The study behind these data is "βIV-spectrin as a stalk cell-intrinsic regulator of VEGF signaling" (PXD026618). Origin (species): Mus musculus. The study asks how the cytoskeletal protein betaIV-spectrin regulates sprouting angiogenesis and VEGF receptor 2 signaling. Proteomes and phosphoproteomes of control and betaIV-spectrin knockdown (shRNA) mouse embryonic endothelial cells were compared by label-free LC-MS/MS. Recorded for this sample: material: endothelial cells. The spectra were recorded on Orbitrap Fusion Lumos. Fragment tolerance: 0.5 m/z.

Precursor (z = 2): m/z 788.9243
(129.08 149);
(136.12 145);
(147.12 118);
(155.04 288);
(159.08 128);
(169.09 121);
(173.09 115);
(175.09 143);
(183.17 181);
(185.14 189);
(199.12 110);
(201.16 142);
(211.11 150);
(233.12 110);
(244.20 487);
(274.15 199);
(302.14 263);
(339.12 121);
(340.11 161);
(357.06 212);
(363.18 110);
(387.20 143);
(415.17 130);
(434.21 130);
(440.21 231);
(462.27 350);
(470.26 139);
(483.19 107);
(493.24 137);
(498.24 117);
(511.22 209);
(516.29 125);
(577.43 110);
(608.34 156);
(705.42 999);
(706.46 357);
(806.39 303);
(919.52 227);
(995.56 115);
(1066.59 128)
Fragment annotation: 129.08 = y1-H2O, 147.12 = y1, 199.12 = b2, 244.20 = y2, 339.12 = b4-H2O, 340.11 = b4-NH3, 357.06 = b4, 440.21 = y4, 483.19 = a6, 493.24 = y5-H2O or b6-H2O, 511.22 = b6 or y5, 608.34 = y6, 705.42 = y7, 706.46 = y7 13C, 806.39 = y8, 919.52 = y9, 1066.59 = y10
Peptide call: [Gln->pyro-Glu]-QSGTPGFLTPPAPVPK
Chance of being right: 0.99
Modifications: cyclisation to pyroglutamate on the N-terminus; Calculated mass: 1575.8297 Da; Precursor error: +2.8 ppm; Explained intensity: 54%; Bonds covered: 10 of 15; Source protein: Serine/threonine-protein kinase WNK1 (Wnk1, P83741); Taxon: Mus musculus; Measured neutral mass: 1575.834 Da